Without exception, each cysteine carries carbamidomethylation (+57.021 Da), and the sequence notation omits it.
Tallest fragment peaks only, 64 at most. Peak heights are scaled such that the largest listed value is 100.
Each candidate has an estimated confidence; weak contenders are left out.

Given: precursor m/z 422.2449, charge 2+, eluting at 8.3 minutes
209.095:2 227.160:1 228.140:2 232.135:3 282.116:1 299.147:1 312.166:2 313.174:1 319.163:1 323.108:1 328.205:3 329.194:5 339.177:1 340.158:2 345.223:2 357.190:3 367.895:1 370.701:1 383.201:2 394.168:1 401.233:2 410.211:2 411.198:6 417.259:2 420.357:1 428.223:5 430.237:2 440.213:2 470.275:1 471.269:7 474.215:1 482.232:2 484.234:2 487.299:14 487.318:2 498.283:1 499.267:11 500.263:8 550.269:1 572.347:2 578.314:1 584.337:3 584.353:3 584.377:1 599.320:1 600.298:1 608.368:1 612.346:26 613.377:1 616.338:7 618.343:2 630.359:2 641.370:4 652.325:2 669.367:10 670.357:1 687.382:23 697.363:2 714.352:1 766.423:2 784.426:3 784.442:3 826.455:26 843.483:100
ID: RAEAALGR
Conf.: 99%
Modifications: none
Chemical formula: C34H62N14O11
Matched intensity: 70%
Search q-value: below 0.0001
Protein: Serine hydroxymethyltransferase (glyA, Q57DY5)
Position in protein: 343-350
Organism: Brucella abortus
What each peak is: 329.194: a3, 339.177: b3-H2O, 340.158: b3-NH3, 345.223: y3, 357.190: b3, 410.211: b4-H2O, 411.198: b4-NH3, 428.223: b4, 470.275: y5-NH3, 471.269: a5, 482.232: b5-NH3, 487.299: y5, 499.267: b5, 584.353: a6, 599.320: y6-NH3, 612.346: b6, 616.338: y6, 641.370: a7, 669.367: b7, 670.357: y7-NH3, 687.382: y7, 843.483: p

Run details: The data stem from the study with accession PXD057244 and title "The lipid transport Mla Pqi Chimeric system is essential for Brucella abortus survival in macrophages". The biological material was derived from Brucella abortus. Experimental condition: material: cell lysate; extract: Strep-tag affinity pull-down of MpcA (MagStrep XT beads). The sample was digested using trypsin. The instrument was timsTOF Pro.